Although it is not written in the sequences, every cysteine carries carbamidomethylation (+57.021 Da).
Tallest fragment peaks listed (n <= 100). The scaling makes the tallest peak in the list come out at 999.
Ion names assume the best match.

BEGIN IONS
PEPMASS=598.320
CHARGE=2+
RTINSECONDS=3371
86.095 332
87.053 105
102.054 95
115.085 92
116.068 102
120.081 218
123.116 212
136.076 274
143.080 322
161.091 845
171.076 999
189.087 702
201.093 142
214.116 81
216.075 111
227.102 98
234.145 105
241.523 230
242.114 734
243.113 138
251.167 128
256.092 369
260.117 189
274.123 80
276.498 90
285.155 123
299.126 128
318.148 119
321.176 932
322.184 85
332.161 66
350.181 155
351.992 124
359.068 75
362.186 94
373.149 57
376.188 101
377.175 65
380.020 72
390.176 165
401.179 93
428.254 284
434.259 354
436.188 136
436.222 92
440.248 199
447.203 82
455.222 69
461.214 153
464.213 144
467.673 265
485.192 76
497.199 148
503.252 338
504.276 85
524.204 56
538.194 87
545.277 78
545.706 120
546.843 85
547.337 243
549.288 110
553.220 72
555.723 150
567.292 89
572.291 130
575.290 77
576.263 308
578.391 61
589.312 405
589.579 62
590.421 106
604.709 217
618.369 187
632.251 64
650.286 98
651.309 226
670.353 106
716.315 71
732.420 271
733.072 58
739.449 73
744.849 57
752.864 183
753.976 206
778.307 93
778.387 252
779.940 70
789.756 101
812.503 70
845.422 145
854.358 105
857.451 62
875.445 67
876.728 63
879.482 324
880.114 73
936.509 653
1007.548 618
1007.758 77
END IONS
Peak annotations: 86.095 [imm L/I]; 120.081 [imm F]; 161.091 [a2]; 171.076 [b2-H2O]; 189.087 [b2]; 234.145 [y2]; 242.114 [b3-H2O]; 321.176 [y3]; 390.176 [internal-AGFN]; 434.259 [y4]; 440.248 [y8++]; 464.213 [b5]; 504.276 [y10++]; 547.337 [y5]; 589.312 [p-H2O++]; 618.369 [y6]; 732.420 [y7]; 857.451 [b9-H2O]; 875.445 [b9]; 879.482 [y8]; 936.509 [y9]; 1007.548 [y10]
Possible sequences:
1) STAGFNALISSK 99%
Modifications: none; Formula: C52H86N14O18; Backbone bonds with an ion: 9 of 11; Measured neutral mass: 1194.625 Da; Residues the ladder does not order: S1-T2, S11-K12

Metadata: The specimen is from Haloferax mediterranei ATCC 33500. Recorded for this sample: strain: R-4 (ATCC 33500); material: membrane fraction (detergent micelles); genotype: wild type; treatment: anaerobic with 50 mM nitrate (denitrifying); time: 6 days anaerobic incubation; medium: 20% salt water with 0.5% yeast extract; extract: Triton X-100 solubilised membrane proteins; method: reversed-phase peptide LC, positive ESI QTOF, Auto MS/MS. The peptides come from proteins digested with trypsin. These are CID spectra.